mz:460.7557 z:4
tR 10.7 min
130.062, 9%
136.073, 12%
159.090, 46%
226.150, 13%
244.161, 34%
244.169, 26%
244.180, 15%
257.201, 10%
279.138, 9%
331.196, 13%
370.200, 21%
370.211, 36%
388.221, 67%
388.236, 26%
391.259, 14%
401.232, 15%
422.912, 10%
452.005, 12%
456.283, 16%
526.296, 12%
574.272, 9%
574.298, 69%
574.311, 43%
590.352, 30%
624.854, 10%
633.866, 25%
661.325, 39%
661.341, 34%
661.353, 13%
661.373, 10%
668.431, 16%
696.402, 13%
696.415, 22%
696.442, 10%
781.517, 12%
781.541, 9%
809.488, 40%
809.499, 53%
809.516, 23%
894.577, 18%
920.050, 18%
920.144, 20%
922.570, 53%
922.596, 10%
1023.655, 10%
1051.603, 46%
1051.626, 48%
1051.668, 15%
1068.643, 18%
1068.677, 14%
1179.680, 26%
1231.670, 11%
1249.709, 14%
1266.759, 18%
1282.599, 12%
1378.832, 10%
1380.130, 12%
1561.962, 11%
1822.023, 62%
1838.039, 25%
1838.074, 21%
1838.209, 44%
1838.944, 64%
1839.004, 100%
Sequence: GPKGRTVIIEQSWGSPK - high, 99%
Elemental formula: C82H134N24O24
Error: -3.6 ppm
Intensity explained: 36%
Protein: 60 kDa heat shock protein, mitochondrial (HSPD1, P10809)
Observed mass: 1838.994 Da
Order not shown by the fragments: G1-V7, P16-K17
Peak annotations:
244.169	y2 +PK
331.196	y3 +S
388.221	y4 +G
574.298	y5 +W
661.325	y6 +S
696.415	b7
809.499	b8 +I
922.596	b9 +I
1051.626	b10 +E
1179.680	b11 +Q
590.352	b11^2
633.866	b12^2 +S
422.912	b12^3
370.211	y4-H2O
279.138	y5-NH3^2
1249.709	b12-NH3
624.854	b12-H2O^2
894.577	a9
159.090	immonium W

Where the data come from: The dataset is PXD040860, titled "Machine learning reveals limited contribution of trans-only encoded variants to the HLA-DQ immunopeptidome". Material from Homo sapiens was analysed. Sample conditions: run type: fraction series; strain: IHW09060; material: HLA-homozygous B lymphoblastoid cells; medium: RPMI with 15% fetal bovine serum and sodium pyruvate; extract: HLA-DQ-bound peptides (SPVL3 antibody affinity eluate); fraction: RP-HPLC fraction 19. Protease treatment was omitted before the peptides were measured. Acquisition instrument: TripleTOF 5600.